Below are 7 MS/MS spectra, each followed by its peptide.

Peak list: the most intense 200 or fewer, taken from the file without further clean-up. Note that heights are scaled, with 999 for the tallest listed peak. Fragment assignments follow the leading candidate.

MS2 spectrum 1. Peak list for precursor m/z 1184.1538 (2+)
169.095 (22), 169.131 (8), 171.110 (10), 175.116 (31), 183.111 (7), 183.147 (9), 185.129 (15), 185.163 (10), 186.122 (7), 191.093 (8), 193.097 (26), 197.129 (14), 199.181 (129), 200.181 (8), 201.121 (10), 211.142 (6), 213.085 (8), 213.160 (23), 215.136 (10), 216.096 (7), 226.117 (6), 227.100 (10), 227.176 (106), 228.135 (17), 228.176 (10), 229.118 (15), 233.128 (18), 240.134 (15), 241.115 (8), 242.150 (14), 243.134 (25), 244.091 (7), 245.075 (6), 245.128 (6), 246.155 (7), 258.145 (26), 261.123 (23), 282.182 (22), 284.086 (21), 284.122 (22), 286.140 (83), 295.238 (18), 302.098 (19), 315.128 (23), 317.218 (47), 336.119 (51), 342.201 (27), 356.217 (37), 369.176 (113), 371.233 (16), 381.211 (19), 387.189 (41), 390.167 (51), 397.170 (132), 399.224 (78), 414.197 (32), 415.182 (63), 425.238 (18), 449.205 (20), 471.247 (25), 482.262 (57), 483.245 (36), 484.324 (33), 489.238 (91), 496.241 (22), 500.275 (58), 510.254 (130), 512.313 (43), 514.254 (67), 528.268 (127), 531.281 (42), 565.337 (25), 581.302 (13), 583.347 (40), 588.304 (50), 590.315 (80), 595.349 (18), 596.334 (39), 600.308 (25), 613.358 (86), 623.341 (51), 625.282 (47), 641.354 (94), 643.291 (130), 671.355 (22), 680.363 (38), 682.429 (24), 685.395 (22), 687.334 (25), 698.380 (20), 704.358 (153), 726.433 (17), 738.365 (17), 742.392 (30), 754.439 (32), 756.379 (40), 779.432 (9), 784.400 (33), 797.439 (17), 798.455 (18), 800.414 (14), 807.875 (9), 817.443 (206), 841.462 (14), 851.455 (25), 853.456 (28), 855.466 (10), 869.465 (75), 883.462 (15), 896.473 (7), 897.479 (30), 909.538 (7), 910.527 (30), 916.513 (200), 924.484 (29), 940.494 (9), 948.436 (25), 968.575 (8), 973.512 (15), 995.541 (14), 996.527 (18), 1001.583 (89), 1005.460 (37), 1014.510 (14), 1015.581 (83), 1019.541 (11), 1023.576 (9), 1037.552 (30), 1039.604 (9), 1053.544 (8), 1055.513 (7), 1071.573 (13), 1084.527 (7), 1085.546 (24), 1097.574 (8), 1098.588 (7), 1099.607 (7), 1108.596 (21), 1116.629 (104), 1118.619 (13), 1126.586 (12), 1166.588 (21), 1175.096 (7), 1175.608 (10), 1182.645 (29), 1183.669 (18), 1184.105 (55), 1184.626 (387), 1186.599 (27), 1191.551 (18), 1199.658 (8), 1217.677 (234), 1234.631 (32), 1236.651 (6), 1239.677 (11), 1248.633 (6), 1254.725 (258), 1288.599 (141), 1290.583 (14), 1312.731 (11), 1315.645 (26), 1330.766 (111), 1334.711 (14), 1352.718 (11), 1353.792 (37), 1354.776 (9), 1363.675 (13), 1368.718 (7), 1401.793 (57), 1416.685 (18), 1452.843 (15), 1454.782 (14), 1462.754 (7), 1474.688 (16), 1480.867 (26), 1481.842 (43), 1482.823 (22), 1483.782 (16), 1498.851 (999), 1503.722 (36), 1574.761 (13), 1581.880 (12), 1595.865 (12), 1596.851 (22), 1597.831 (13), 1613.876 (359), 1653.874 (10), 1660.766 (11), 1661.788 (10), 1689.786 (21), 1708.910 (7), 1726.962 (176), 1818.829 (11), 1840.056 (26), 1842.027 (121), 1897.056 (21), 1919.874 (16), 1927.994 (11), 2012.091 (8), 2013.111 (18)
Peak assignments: y15 (1498.85), y16 (1613.88), y12 (1217.68), y8 (817.44), y9 (916.51), y17 (1726.96), y7 (704.36), b5-H2O (510.25), a2 (199.18), b5 (528.27), y13 (1330.77), b2 (227.18), y11 (1116.63), b6 (641.35), a6 (613.36), y10 (1015.58), int(N(+0.98)GL) (286.14), y6 (590.32), int(N(+0.98)GLL) (399.22), b8 (869.47), int(IEN(+0.98)G) (415.18), a5 (500.28), y14 (1401.79), b6-H2O (623.34), y3 (317.22), int(PALTTV) (583.35), b3 (356.22), b7 (754.44), b10 (1037.55), int(LLD) (342.20), y18 (1840.06), y7-NH3 (687.33), b8-H2O (851.46), b4 (471.25), int(IE) (243.13), int(VL) (213.16), int(DPA) (284.12), int(PAL) (282.18), y16-NH3 (1596.85), y19 (1897.06), int(EN(+0.98)G) (302.10), y20 13C (2013.11), int(LN) (228.14), int(AL) (185.13), int(LD) (229.12), y8-NH3 (800.41), b13-H2O (1334.71), y22-H2O²⁺ (1118.62), y16-H2O (1595.87), b10-H2O (1019.54), y17-NH3²⁺ (855.47), y20 (2012.09), y12-H2O (1199.66), y11-NH3 (1099.61), int(EN(+0.98)) (245.08)
Peptide call: LIEN(+0.98)GLLDPALTTVVLNTGDGLK (99%)

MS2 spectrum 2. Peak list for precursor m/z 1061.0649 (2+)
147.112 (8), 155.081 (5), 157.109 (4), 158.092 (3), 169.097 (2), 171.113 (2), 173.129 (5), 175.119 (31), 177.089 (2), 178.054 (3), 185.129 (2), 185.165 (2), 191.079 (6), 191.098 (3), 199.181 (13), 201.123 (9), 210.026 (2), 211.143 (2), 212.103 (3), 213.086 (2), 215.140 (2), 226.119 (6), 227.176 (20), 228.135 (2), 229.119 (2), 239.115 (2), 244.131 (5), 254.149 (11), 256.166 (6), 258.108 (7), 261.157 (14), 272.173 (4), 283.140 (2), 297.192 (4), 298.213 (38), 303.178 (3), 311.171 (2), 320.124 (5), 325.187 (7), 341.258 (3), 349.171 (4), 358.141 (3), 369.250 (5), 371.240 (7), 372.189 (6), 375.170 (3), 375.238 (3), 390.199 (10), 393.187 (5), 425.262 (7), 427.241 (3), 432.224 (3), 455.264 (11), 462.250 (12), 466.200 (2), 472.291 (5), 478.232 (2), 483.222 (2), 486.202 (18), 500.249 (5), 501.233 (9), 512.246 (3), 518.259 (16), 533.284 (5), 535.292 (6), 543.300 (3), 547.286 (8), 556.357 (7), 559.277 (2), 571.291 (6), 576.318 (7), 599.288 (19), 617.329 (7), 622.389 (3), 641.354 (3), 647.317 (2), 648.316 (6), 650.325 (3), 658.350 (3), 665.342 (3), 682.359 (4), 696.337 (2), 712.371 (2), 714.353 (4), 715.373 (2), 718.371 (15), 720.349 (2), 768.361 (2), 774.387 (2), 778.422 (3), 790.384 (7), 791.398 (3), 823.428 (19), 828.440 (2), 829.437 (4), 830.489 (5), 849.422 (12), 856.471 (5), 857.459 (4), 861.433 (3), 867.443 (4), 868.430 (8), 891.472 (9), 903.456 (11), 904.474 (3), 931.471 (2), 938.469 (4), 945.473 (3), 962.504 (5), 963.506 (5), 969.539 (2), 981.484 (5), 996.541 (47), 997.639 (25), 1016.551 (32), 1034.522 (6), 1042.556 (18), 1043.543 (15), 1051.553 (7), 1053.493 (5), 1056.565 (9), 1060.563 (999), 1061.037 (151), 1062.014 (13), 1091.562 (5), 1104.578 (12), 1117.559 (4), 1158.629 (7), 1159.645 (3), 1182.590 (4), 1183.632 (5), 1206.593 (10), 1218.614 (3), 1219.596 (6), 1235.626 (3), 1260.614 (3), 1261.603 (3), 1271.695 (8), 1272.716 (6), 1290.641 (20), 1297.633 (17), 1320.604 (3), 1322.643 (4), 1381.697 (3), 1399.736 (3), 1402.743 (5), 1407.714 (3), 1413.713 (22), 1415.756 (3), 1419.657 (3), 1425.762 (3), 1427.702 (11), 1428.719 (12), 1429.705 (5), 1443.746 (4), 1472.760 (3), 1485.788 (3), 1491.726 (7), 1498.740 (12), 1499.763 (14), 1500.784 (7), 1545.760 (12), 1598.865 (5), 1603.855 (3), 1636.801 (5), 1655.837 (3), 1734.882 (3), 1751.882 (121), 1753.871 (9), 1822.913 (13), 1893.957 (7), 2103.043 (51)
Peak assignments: prec²⁺ (1060.56), y17 (1751.88), b3 (298.21), b11 (1016.55), y12 (1290.64), b2 (227.18), y4 (518.26), y6 (718.37), y2 (261.16), a2 (199.18), y18 (1822.91), int(PGVAH) (462.25), y10 (1104.58), y14 (1498.74), y7 (849.42), int(PGV) (254.15), y13 (1427.70), y18-NH3²⁺ (903.46), y3 (390.20), y4-NH3 (501.23), int(TV) (201.12), y1 (147.11), y5 (617.33), prec-H2O²⁺ (1051.55), int(APGV) (325.19), b13 (1158.63), int(QE) (258.11), y19 (1893.96), y11 (1219.60), int(LAA) (256.17), int(APG) (226.12), b12-H2O²⁺ (535.29), y3-H2O (372.19), y8 13C (963.51), y2-NH3 (244.13), y4-H2O (500.25), b9 (830.49), int(PG) (155.08), b15 (1402.74), int(PGVAHA) (533.28), y8 (962.50), int(TV-CO) (173.13), y16-H2O (1636.80), b4 (369.25), b18-NH3²⁺ (857.46), y19-H2O²⁺ (938.47), y13²⁺ (714.35), y17-H2O²⁺ (867.44), b7 (622.39), a4 (341.26), b16-H2O (1485.79), y8-NH3 (945.47), int(VQ) (228.14), int(VA) (171.11), int(AP) (169.10), int(LA) (185.13)
Peptide call: LLAAPGVAHADAALMTVQENK at M+1 (99%)

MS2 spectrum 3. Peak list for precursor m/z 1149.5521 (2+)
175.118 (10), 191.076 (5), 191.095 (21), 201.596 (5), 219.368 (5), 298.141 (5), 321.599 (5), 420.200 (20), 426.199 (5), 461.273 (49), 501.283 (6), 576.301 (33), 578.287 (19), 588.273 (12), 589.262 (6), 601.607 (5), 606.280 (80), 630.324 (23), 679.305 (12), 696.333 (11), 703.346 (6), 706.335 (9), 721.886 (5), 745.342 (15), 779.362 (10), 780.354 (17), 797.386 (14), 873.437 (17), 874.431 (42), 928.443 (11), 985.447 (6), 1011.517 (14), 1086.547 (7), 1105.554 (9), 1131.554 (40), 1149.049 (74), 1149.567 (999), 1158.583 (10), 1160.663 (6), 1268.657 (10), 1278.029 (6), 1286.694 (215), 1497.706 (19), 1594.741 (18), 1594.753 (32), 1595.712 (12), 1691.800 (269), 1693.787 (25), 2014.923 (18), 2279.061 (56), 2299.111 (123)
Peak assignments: y16 (1691.80), b6 (606.28), y5 (630.32), int(PGAGH) (420.20), a6 (578.29), y14 (1497.71), y15 (1594.74), y6 (745.34), b6-H2O (588.27), y1 (175.12), b7 (703.35), y4 (501.28), int(PEA) (298.14)
Peptide call: WPGAGHPPPEAGQQAADEQPTR at M+1 (90%)

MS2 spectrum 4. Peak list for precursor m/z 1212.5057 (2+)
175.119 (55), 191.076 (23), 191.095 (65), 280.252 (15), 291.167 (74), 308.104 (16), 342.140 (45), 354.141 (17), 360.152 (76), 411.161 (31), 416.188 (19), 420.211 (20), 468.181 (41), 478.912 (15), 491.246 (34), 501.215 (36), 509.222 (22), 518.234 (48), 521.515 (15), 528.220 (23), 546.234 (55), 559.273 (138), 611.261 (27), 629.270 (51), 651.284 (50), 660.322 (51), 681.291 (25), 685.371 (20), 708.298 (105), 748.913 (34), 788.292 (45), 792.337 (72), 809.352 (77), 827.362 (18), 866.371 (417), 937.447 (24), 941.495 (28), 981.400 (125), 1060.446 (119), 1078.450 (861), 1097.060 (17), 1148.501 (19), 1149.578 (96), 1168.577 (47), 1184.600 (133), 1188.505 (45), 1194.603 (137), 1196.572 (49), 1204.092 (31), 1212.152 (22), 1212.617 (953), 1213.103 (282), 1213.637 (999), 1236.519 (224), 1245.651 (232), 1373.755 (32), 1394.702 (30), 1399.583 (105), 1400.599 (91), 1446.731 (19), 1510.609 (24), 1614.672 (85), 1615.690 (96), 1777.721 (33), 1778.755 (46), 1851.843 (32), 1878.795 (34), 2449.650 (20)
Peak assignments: y11 (1078.45), y9 (866.37), y13 (1236.52), y10 (981.40), y11-H2O (1060.45), y14 (1399.58), y7 (708.30), b16 (1615.69), y16 (1614.67), y8 (809.35), b5 (360.15), y3 (291.17), b8-H2O (792.34), b6 (546.23), b7-H2O (629.27), y6 (651.28), b11 (1188.51), b5-H2O (342.14), y18 (1878.80), y5 (491.25), y17 (1777.72), y15-NH3 (1510.61), b6-H2O (528.22), y4 (420.21)
Peptide call: SGSGAWTYSQYGTPN(+0.98)GTGC(+57.02)AESGK (99%)

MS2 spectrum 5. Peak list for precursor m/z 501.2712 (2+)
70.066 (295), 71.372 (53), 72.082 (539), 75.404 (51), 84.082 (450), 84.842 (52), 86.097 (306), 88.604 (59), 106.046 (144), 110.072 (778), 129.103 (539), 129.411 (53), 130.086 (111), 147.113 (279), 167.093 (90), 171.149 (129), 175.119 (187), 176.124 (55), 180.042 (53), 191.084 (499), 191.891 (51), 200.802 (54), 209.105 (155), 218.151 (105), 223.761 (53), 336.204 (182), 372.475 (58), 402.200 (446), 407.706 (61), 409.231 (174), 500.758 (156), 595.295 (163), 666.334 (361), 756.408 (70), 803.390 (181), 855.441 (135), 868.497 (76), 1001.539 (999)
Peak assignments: imm(H) (110.07), imm(V) (72.08), y7²⁺ (402.20), y6 (666.33), imm(P) (70.07), y1 (175.12), b3 (336.20), y7 (803.39), y3 (409.23), y5 (595.30), int(HA) (209.11), a2 (171.15), y1 13C (176.12)
Peptide call: VVHAADHPR (90%)

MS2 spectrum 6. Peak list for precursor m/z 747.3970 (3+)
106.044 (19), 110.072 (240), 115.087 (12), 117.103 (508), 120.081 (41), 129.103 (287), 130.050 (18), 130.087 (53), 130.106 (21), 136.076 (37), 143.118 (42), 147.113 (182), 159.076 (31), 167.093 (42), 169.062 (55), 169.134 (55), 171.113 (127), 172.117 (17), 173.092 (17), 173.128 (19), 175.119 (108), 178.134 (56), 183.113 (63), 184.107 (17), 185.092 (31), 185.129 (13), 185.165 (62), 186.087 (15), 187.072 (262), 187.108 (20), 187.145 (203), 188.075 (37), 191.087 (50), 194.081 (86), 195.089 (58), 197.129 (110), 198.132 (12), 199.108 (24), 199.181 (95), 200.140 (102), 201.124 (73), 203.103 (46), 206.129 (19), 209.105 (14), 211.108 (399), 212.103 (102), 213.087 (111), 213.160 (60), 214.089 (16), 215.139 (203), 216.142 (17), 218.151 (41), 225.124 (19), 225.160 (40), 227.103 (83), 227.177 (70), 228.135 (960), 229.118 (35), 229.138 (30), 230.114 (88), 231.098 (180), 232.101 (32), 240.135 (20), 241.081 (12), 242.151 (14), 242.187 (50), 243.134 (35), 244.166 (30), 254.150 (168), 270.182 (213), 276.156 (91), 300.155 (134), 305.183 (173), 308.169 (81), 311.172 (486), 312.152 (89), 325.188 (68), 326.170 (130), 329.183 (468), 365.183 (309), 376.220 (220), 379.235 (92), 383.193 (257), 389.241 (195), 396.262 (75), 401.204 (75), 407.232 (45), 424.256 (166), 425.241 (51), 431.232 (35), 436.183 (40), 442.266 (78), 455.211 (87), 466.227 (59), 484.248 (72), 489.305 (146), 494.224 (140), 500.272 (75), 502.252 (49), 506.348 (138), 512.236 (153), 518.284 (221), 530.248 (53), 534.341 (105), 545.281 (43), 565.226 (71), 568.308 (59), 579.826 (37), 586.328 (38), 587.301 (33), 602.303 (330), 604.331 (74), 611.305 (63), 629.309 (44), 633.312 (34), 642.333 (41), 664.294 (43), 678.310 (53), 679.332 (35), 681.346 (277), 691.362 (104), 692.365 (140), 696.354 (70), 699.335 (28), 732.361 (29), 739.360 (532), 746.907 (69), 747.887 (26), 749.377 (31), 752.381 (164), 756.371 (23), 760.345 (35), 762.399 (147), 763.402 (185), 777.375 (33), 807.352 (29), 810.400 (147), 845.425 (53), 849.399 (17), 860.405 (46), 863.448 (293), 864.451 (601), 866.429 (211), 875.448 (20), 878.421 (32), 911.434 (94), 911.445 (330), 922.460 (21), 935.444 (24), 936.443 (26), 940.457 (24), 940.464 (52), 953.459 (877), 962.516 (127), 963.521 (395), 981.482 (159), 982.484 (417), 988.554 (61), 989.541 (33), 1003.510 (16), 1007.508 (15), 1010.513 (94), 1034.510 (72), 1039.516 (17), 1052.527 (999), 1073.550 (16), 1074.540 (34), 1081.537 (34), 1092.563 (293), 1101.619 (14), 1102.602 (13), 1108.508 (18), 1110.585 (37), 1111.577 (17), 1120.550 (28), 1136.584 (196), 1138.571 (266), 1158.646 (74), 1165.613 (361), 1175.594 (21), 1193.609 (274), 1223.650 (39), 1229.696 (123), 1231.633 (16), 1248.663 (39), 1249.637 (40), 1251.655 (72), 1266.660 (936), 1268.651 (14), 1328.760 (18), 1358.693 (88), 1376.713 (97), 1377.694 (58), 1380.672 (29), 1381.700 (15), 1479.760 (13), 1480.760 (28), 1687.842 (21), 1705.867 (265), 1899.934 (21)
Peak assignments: y7 (739.36), y6 (602.30), y9 (911.45), y12 (1138.57), y17 (1705.87), imm(H) (110.07), y8 (810.40), a5 (506.35), b12 (1229.70), y1 (175.12), b5 (534.34), a2 (199.18), y10 (1010.51), b11 (1158.65), y13 (1251.66), b2 (227.18), b9 (988.55), y5 (545.28), b11²⁺ (579.83), y4 (431.23), y12-H2O (1120.55), y15 13C (1480.76), y19 (1899.93), y17-H2O (1687.84), b13 (1328.76), b10 (1101.62), y15 (1479.76)
Peptide call: LLLGHPEVEIGAVTAHGNAGQR at M+1 (90%)

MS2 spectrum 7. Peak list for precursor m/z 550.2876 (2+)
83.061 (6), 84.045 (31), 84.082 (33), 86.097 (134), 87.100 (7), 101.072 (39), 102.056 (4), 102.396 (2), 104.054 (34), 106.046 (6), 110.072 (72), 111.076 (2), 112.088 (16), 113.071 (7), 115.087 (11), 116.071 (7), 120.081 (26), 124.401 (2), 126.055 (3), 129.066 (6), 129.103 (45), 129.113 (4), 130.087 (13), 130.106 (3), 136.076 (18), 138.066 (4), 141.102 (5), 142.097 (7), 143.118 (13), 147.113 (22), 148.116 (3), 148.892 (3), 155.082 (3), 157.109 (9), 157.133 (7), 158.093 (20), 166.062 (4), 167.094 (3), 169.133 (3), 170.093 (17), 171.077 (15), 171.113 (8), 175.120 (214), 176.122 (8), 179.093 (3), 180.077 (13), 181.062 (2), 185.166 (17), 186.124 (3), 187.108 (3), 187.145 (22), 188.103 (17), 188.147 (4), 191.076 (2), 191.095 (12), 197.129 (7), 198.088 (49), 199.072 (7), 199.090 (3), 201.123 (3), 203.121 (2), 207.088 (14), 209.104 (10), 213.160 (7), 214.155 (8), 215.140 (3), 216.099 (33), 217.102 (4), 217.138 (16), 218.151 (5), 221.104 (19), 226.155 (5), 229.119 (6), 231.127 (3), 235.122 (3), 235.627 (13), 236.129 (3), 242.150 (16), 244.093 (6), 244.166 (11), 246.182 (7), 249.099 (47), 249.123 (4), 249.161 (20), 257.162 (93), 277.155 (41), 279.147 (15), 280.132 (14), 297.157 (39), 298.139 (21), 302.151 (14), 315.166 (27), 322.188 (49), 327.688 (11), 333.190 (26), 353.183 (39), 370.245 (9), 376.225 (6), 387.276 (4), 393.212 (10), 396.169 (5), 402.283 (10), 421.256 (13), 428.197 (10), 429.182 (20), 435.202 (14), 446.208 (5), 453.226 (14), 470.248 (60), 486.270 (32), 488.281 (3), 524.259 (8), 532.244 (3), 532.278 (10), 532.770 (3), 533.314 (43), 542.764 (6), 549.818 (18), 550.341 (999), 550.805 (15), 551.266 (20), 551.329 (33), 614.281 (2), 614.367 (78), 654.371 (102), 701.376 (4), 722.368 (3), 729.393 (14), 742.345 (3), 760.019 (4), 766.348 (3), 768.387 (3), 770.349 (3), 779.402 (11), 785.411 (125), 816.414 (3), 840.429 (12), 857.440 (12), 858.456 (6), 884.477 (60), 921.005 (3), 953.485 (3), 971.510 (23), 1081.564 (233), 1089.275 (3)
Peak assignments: y1 (175.12), imm(L/I) (86.10), y7 (785.41), y6 (654.37), imm(H) (110.07), y8 (884.48), y4 (470.25), b2-H2O (198.09), int(IAH) (322.19), b3-H2O (297.16), a1 (101.07), imm(M) (104.05), b2 (216.10), imm(Q-NH3) (84.05), b3 (315.17), y3 (333.19), y9 (971.51), b3-NH3 (298.14), y1-NH3 (158.09), b4-NH3 (429.18), a2 (188.10), imm(R-NH3) (112.09), y4-NH3 (453.23), y6²⁺ (327.69), b4-H2O (428.20), int(AH) (209.10), y7²⁺ (393.21), y1-H2O (157.11), y5-NH3 (524.26), y1 13C (176.12), b2-NH3 (199.07), imm(L/I) 13C (87.10), b4 (446.21), b2 13C (217.10), imm(R) (129.11), y7-NH3 (768.39), b2-H2O 13C (199.09), int(SV) (187.11), imm(H) 13C (111.08)
Peptide call: QSVMIAHASR (99%)

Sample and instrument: Organism of origin: Streptomyces rimosus subsp. rimosus. Multi-omics comparison of wild-type Streptomyces rimosus with a classical-mutagenesis oxytetracycline hyperproducer, and a derivative in which the oxytetracycline cluster was deleted, grown in mannitol minimal medium. Label-free proteomes were taken during the oxytetracycline production phase (24 h) in biological triplicates. The runs here are MaxQuant peak-list partitions that each contain spectra from all samples. The protein sample was treated with trypsin for digestion. The experiment used Q Exactive HF as its mass spectrometer. Multiply charged fragments may be listed at their singly charged m/z, since the data were charge-deconvoluted.